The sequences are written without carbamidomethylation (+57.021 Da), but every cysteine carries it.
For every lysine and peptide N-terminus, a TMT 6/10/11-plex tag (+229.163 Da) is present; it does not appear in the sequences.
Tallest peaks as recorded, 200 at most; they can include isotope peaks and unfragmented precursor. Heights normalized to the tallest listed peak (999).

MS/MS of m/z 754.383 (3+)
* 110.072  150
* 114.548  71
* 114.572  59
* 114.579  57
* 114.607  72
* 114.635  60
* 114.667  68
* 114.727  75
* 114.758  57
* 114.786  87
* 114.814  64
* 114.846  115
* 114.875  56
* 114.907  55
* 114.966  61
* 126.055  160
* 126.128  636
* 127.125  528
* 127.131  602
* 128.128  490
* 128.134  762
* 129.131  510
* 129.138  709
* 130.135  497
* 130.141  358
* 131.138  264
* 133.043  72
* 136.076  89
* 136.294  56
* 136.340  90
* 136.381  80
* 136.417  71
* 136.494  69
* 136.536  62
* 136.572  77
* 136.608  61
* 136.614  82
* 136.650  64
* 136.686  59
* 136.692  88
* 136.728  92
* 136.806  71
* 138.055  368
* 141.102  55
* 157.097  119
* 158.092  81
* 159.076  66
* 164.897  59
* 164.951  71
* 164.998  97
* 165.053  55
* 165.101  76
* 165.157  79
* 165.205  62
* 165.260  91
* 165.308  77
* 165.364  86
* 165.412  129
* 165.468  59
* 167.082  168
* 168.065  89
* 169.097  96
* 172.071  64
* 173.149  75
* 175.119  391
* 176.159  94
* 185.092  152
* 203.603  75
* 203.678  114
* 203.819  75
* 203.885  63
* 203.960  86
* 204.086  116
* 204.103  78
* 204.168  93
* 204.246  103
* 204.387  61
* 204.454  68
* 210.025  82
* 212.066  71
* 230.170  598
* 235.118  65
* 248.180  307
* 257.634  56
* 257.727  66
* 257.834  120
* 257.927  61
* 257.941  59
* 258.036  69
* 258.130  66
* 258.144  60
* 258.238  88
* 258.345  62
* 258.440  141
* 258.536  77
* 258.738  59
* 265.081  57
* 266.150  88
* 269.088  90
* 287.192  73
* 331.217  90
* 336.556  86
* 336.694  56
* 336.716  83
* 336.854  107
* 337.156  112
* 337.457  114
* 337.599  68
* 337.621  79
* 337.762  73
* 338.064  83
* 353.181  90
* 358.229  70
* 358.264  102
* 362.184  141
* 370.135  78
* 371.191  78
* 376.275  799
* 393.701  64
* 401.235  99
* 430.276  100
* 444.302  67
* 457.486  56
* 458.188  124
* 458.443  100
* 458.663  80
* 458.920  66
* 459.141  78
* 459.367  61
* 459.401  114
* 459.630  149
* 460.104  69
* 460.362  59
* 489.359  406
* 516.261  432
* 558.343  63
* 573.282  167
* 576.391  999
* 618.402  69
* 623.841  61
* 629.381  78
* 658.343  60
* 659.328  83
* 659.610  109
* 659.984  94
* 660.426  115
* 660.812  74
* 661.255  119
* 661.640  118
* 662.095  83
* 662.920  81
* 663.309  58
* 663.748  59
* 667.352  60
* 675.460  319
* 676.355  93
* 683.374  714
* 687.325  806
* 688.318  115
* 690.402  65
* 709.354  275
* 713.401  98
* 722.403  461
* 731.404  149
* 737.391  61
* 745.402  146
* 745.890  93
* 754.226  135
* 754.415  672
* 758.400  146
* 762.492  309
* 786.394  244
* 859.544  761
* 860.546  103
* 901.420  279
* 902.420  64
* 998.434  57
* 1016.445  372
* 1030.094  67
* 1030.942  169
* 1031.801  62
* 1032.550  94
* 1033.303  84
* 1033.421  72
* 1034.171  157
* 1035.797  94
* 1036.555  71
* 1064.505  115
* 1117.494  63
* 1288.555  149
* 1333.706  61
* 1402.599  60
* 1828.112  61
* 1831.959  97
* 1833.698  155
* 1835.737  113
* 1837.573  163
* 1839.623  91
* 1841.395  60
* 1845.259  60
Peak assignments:
- y1+ +K, 376.275
- y2+ +L, 489.359
- y3+ +S, 576.391
- y4+ +V, 675.460
- y5+ +S, 762.492
- y6+ +P, 859.544
- y6++, 430.276
- b1+ +G, 287.192
- b3+ +GG, 401.235
- b4+ +D, 516.261
- b5+ +G, 573.282
- b6+ +N, 687.325
- b7+ +V, 786.394
- b8+ +D, 901.420
- b9+ +D, 1016.445
- b10+ +T, 1117.494
- b12+ +GN, 1288.555
- b13+ +N, 1402.599
- y1-H2O+, 358.264
- b9-H2O+, 998.434
- a6+, 659.328
- a7+, 758.400
- internal PSVS, 371.191
- whole tag, 230.170
- tag reporter, 126.128
- tag reporter, 127.125
- tag reporter, 127.131
- tag reporter, 128.128
- tag reporter, 128.134
- tag reporter, 129.131
- tag reporter, 129.138
- tag reporter, 130.135
- tag reporter, 130.141
- tag reporter, 131.138
- y6+ isotope, 860.546
- b8+ isotope, 902.420
Best candidate: GGGDGNVDDTGNNPSVSLK
Confidence: 0.99
PTMs: only the fixed ones
Theoretical neutral mass: 2260.1337 Da
Share of listed intensity explained: 44%
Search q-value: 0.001
From protein: Transcriptional regulator ATRX (Atrx, Q61687)
Residues: 1947-1965
Protein's organism: Mus musculus
Precursor neutral mass: 2260.127 Da
Residues the ladder does not order: G11-N12

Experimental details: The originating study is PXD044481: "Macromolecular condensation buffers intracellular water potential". Source organism: Mus musculus. Recorded for this sample: material: primary lung fibroblasts; tmt channels: control, hypoosmotic, hyperosmotic, low temperature, high temperature (duplicates) mixed in one run. The digest was prepared with trypsin. Instrument and fragmentation method: Q Exactive, HCD.